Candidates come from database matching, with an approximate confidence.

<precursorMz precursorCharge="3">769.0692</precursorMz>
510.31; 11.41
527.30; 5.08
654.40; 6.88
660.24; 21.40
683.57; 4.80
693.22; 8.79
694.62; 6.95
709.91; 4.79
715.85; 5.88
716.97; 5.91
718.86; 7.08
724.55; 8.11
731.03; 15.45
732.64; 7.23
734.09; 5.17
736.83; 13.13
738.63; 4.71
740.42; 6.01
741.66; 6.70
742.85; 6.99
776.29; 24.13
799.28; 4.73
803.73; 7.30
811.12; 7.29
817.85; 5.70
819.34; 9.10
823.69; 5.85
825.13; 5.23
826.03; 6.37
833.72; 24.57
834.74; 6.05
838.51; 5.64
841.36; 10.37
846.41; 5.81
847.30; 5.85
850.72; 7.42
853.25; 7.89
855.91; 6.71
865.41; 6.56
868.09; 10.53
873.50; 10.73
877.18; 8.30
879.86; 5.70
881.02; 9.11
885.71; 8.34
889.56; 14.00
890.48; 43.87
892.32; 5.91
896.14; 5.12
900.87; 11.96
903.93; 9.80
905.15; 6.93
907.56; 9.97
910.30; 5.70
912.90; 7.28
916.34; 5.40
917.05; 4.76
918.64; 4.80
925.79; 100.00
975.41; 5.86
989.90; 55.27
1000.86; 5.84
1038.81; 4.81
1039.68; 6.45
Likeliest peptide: DLVKAIDYYQRSLTEHRTP (confidence 0.99)
Formula: C102H161N29O32; Theoretical neutral mass: 2304.1862 Da; Error: -0.2 ppm; Bonds covered: 8 of 18; Species: Schizosaccharomyces pombe; Order taken from the database: D1-L2, I6-D7, Y9-L13, T14-E15, H16-P19
Labelled peaks:
510.31; 11.41 <y4>
527.30; 5.08 <b5>
654.40; 6.88 <?>
660.24; 21.40 <y16^3+>
683.57; 4.80 <?>
693.22; 8.79 <y17^3+>
694.62; 6.95 <?>
709.91; 4.79 <?>
715.85; 5.88 <?>
716.97; 5.91 <?>
718.86; 7.08 <?>
724.55; 8.11 <?>
731.03; 15.45 <y18^3+ or b18^3+>
732.64; 7.23 <?>
734.09; 5.17 <?>
736.83; 13.13 <?>
738.63; 4.71 <?>
740.42; 6.01 <y6>
741.66; 6.70 <?>
742.85; 6.99 <?>
776.29; 24.13 <y12^2+>
799.28; 4.73 <?>
803.73; 7.30 <?>
811.12; 7.29 <?>
817.85; 5.70 <?>
819.34; 9.10 <?>
823.69; 5.85 <?>
825.13; 5.23 <?>
826.03; 6.37 <?>
833.72; 24.57 <y13^2+ or b14^2+>
834.74; 6.05 <?>
838.51; 5.64 <?>
841.36; 10.37 <?>
846.41; 5.81 <?>
847.30; 5.85 <?>
850.72; 7.42 <?>
853.25; 7.89 <?>
855.91; 6.71 <?>
865.41; 6.56 <?>
868.09; 10.53 <?>
873.50; 10.73 <?>
877.18; 8.30 <?>
879.86; 5.70 <?>
881.02; 9.11 <y14-H2O^2+>
885.71; 8.34 <?>
889.56; 14.00 <?>
890.48; 43.87 <?>
892.32; 5.91 <?>
896.14; 5.12 <?>
900.87; 11.96 <?>
903.93; 9.80 <?>
905.15; 6.93 <?>
907.56; 9.97 <?>
910.30; 5.70 <?>
912.90; 7.28 <?>
916.34; 5.40 <?>
917.05; 4.76 <?>
918.64; 4.80 <b8>
925.79; 100.00 <y15^2+>
975.41; 5.86 <?>
989.90; 55.27 <y16^2+>
1000.86; 5.84 <?>
1038.81; 4.81 <?>
1039.68; 6.45 <?>

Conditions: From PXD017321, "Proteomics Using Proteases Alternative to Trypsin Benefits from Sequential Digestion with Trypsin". Sample from Schizosaccharomyces pombe OY26. The study compares proteases alternative to trypsin (elastase, AspN, GluC, chymotrypsin, proteinase K), alone or in sequential digestion with trypsin, for protein identification and sequence coverage in fission yeast whole cell lysates. The runs deposited here are replicate digests of one lysate with AspN or GluC. Sample details: strain: oy26; material: whole cell lysate; extract: in-gel digest with AspN. Digestion of the proteins employed Asp-N. How were the spectra acquired? On LTQ Orbitrap Elite, using CID. Fragment tolerance: 0.5 m/z.